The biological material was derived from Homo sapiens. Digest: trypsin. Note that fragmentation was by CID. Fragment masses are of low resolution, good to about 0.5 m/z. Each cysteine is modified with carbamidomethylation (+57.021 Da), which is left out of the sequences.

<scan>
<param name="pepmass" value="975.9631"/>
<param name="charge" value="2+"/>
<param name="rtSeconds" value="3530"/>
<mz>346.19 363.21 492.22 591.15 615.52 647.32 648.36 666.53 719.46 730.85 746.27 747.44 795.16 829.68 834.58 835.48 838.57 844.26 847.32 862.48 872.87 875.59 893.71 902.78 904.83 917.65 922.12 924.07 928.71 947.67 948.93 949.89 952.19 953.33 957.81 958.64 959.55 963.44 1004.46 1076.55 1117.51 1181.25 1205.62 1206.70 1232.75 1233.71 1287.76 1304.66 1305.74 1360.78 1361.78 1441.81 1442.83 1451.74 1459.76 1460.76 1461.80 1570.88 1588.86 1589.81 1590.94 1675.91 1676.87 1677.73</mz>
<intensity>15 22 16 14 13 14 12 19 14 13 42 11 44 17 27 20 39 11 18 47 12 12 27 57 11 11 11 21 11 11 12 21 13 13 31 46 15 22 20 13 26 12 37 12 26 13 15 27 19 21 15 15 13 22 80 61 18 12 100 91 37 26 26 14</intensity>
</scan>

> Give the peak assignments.
363.21 = y3 +SQE | 492.22 = y4 +E | 719.46 = y6 +KV | 834.58 = y7 +D | 947.67 = y8 +L | 1076.55 = y9 +E | 1205.62 = y10 +E | 1304.66 = y11 +V | 1451.74 = y12 +F | 647.32 = b6 | 746.27 = b7 +V | 875.59 = b8 +E | 1004.46 = b9 +E | 1117.51 = b10 +L | 1232.75 = b11 +D | 1360.78 = b12 +K | 1459.76 = b13 +V | 1588.86 = b14 +E | 795.16 = b14^2 | 1675.91 = b15 +S | 838.57 = b15^2 | 346.19 = y3-17 | 1441.81 = b13-18 | 1570.88 = b14-18 | 902.78 = b16^2 or y16-18^2 | 747.44 = b7+i | 1206.70 = y10+i | 1233.71 = b11+i | 1305.74 = y11+i | 1361.78 = b12+i | 1442.83 = b13-18+i | 1460.76 = b13+i | 1589.81 = b14+i | 1676.87 = b15+i

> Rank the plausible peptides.
EDLAAFVEELDKVESQE 99%

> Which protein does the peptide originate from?
DNA topoisomerase 2-beta (TOP2B, Q02880), residues 1187 to 1203.

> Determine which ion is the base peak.
m/z 1588.86 is assigned as b14, that is, the first 14 residues (EDLAAFVEELDKVE), charge 1+.

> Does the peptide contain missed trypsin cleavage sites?
1, on the C-terminal side of K12.

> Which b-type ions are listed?
b6, b7, b8, b9, b10, b11, b12, b13, b14 and b15.